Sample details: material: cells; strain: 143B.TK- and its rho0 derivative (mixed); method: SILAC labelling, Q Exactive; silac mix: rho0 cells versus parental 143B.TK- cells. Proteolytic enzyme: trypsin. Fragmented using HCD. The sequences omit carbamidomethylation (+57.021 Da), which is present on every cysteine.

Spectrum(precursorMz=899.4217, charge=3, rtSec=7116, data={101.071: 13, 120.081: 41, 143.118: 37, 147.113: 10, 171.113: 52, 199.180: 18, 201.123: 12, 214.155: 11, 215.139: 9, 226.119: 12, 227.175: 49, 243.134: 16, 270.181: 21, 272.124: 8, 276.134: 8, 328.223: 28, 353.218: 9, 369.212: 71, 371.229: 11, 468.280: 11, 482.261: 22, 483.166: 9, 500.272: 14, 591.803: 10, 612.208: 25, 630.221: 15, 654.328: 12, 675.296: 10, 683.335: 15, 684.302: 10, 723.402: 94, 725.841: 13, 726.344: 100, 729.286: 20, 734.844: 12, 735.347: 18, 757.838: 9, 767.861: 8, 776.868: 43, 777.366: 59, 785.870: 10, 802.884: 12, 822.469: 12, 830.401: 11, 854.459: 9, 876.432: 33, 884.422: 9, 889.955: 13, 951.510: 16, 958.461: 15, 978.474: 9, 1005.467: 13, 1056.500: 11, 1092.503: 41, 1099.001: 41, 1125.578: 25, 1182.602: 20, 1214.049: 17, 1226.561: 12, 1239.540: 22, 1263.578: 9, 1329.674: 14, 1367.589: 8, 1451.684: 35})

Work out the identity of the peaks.
147.11 -> y1 +K | 777.37 -> y7 | 876.43 -> y8 +V | 1005.47 -> y9 +E | 1092.50 -> y10 +S | 1239.54 -> y11 +M[Oxidation] | 1367.59 -> y12 +Q | 684.30 -> y12++ | 757.84 -> y13++ +F | 1099.00 -> y20++ | 1214.05 -> y22++ +TE | 1263.58 -> y23++ +V | 171.11 -> b2 +AV | 270.18 -> b3 +V | 371.23 -> b4 +T | 500.27 -> b5 +E | 1182.60 -> b12 | 591.80 -> b12++ | 1329.67 -> b13 +F | 802.88 -> b15++ +QM[Oxidation] | 675.30 -> y12-H2O++ | 725.84 -> y13-CH4SO++ | 353.22 -> b4-H2O | 482.26 -> b5-H2O | 143.12 -> a2 | 101.07 -> Imm-Q | 120.08 -> Imm-F

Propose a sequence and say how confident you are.
AVVTEPAKGEEAFQM[Oxidation]SEVDEESGLK (99%)

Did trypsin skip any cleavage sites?
Missed cleavages: 1; C-terminal to K8.

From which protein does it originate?
Zinc finger protein 638 (ZNF638, Q14966), residues 1867 to 1891.